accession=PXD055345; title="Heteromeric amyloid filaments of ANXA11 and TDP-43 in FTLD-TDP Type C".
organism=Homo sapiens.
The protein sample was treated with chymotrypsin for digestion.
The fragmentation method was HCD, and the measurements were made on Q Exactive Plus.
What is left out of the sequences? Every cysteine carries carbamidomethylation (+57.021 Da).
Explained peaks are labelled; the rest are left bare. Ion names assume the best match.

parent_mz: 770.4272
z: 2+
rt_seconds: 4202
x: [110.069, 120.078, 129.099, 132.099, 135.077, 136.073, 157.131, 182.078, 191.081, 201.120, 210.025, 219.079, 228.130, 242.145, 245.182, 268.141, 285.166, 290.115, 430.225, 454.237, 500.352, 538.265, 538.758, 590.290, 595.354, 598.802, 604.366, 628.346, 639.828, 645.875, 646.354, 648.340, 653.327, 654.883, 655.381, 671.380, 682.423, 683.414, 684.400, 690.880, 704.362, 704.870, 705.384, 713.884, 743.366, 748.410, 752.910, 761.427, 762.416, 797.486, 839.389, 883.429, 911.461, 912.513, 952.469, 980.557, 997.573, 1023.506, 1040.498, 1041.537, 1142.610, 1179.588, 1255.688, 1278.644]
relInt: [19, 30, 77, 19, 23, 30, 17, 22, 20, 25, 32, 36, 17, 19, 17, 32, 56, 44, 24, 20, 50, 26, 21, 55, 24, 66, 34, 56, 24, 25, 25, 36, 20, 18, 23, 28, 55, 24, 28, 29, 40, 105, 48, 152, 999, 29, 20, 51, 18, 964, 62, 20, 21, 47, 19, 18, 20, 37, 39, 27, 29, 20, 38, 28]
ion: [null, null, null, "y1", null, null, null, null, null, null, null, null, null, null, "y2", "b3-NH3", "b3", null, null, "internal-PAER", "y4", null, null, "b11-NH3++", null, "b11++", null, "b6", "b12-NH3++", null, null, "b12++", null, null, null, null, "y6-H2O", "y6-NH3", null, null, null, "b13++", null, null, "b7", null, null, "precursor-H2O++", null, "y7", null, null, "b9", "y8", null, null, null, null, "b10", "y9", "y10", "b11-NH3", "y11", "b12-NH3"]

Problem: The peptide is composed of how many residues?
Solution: 14 amino acid residues.

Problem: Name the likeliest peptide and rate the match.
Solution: AGRLTEDPAERVLL - very high

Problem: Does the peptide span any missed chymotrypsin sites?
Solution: Yes, 2: after L4 and L13.

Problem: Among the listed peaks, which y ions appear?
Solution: y1, y2, y4, y7, y8, y9, y10 and y11.

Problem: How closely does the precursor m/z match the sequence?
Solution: m/z calculated: 770.4281. Resulting error: -1.2 ppm.

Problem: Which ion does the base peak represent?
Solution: m/z 743.366 is assigned as b7, that is, the first 7 residues (AGRLTED), charge 1+.